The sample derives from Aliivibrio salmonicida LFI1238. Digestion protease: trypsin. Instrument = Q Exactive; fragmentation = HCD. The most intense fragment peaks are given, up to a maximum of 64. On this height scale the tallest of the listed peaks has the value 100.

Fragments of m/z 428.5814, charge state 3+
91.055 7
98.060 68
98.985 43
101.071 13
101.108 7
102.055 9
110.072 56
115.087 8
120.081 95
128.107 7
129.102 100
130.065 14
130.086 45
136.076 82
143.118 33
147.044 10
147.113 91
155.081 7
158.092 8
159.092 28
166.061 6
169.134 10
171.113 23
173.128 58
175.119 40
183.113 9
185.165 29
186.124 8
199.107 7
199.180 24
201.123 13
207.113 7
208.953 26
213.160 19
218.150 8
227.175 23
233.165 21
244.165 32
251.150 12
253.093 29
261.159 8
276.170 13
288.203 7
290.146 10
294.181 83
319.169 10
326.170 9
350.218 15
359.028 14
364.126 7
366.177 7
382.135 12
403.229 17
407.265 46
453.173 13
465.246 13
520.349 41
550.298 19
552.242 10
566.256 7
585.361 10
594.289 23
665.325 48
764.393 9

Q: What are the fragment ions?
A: 147.113 = y1, 294.181 = y2, 407.265 = y3, 520.349 = y4, 213.160 = b2, 350.218 = b3, 465.246 = b4, 594.289 = b5, 665.325 = b6, 764.393 = b7, 129.102 = y1-H2O, 130.086 = y1-NH3, 276.170 = y2-H2O, 185.165 = a2, 364.126 = int HDE-H2O, 366.177 = int IHD, 382.135 = int HDE, 453.173 = int HDEA, 101.108 = imm(K), 102.055 = imm(E), 110.072 = imm(H), 120.081 = imm(F)

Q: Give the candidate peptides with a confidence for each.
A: VIHDEAVILFK
Confidence: highly likely, 90%

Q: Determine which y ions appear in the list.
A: y1, y2, y3 and y4.

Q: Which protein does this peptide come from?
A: Transmembrane protein (VSAL_II1014, B6ESS1), residues 118 to 128.

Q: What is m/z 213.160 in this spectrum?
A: Peak at m/z 213.160, assigned b2: the first 2 residues (VI), charge 1+.